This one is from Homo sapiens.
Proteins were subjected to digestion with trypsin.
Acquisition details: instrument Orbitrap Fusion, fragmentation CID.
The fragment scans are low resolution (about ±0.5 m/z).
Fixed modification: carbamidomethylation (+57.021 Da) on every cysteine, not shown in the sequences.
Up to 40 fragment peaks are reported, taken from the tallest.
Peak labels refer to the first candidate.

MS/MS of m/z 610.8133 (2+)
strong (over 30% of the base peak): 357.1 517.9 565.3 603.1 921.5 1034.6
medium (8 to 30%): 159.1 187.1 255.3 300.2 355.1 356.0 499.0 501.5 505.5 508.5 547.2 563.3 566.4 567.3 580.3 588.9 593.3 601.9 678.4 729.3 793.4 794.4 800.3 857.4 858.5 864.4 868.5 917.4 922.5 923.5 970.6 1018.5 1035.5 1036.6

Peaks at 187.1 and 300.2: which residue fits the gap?
They sit 113.1 apart, and that matches leucine or isoleucine (L/I) (residue mass 113.1).

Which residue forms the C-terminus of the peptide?
Lysine (K).

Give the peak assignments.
[(565.3, "y5"), (678.4, "y6 +L"), (793.4, "y7 +D"), (864.4, "y8 +A"), (921.5, "y9 +G"), (1034.6, "y10 +L"), (517.9, "y10^2"), (567.3, "y11^2 +V"), (187.1, "b2 +SV"), (300.2, "b3 +L"), (357.1, "b4 +G"), (547.2, "y5-18"), (159.1, "a2"), (601.9, "prec-18^2"), (566.4, "y5 13C"), (794.4, "y7 13C"), (922.5, "y9 13C"), (1035.5, "y10 13C")]

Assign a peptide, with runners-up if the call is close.
- SVLGADLPSSM(+15.99)K - 99%